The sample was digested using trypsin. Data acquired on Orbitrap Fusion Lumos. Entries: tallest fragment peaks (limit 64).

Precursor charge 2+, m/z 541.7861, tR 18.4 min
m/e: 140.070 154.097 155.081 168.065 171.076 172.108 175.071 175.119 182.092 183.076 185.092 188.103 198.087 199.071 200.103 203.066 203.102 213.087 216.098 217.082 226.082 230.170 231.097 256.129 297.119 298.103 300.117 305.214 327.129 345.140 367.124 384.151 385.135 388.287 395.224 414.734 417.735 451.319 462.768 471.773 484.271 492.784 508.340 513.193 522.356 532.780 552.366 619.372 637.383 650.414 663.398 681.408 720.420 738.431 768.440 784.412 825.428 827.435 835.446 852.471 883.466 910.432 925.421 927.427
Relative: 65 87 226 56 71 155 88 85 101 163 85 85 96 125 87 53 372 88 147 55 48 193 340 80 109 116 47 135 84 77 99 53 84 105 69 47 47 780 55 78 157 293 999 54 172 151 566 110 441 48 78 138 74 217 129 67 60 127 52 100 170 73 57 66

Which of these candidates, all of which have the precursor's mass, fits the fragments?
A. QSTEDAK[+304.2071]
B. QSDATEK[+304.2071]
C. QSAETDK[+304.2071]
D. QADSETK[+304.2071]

D.

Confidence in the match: high
Matched peaks: 172.108 a2, 182.092 b2-H2O, 183.076 b2-NH3, 200.103 b2, 297.119 b3-H2O, 298.103 b3-NH3, 305.214 intact tag, 384.151 b4-H2O, 385.135 b4-NH3, 451.319 y1, 513.193 b5-H2O, 532.780 parent-H2O++, 552.366 y2, 663.398 y3-H2O, 681.408 y3, 768.440 y4, 883.466 y5